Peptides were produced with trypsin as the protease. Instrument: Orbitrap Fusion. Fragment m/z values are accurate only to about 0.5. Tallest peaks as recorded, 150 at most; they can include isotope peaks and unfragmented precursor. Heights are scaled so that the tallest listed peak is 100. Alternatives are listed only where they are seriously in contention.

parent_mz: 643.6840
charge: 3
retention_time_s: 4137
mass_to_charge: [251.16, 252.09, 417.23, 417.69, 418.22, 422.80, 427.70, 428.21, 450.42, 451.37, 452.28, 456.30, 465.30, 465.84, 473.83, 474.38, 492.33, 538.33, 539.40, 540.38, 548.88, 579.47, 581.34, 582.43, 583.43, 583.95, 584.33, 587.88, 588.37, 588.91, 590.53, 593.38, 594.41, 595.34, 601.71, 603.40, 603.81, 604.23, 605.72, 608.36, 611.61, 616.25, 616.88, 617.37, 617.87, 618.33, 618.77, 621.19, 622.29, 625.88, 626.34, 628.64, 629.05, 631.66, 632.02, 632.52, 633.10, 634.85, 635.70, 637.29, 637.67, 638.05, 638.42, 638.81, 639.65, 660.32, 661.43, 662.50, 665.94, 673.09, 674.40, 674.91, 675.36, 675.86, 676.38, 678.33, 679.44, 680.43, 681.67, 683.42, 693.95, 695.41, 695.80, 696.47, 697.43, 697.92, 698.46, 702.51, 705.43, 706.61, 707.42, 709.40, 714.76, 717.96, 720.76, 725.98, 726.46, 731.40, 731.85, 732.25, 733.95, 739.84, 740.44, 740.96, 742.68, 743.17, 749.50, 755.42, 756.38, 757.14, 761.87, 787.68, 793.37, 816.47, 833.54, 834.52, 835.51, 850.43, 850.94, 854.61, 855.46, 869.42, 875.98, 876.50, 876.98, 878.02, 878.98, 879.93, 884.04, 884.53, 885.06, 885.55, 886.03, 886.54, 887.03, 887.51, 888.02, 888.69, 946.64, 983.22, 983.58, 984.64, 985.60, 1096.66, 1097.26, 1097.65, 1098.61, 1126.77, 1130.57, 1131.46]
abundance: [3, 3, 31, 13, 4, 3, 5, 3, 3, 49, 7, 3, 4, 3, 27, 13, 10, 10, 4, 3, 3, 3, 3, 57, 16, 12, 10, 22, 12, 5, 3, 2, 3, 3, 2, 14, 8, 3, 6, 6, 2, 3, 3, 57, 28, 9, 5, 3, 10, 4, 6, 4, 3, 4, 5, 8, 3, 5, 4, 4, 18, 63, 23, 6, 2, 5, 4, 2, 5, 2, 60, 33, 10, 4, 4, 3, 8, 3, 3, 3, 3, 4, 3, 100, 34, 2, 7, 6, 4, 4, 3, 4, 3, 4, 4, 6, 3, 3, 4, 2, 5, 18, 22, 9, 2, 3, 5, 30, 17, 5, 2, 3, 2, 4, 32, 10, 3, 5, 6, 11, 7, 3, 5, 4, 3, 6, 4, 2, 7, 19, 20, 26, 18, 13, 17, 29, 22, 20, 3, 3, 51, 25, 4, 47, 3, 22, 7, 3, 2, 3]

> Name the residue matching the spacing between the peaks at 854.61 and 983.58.
A gap of 128.97 fits glutamate (E), residue mass 129.04.

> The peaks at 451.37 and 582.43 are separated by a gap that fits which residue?
The difference is 131.06, which corresponds to methionine (M), residue mass 131.04.

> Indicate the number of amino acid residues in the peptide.
11 residues.

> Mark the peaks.
ion	m/z
y1	451.37
y2	582.43
y3	696.47
y4	833.54
y4^2+	417.23
y5	946.64
y5^2+	473.83
y6^2+	538.33
y7^2+	587.88
b3	626.34
b4	755.42
b5	854.61
b6	983.58
b6^2+	492.33
b7	1096.66
b8^2+	617.37
b9^2+	674.40
b10^2+	739.84
precursor-H2O^3+	638.05
y1 isotope	452.28
y2 isotope	583.43
y3 isotope	697.43
b4 isotope	756.38
y4 isotope	834.52
b5 isotope	855.46
b6 isotope	984.64

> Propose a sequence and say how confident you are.
(tmtpro)-SFSEVELHNMK(tmtpro) - 99%

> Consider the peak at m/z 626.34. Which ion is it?
m/z: 626.34 | Ion: b3 | Description: the first 3 residues (SFS), charge 1+

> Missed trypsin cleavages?
There are none.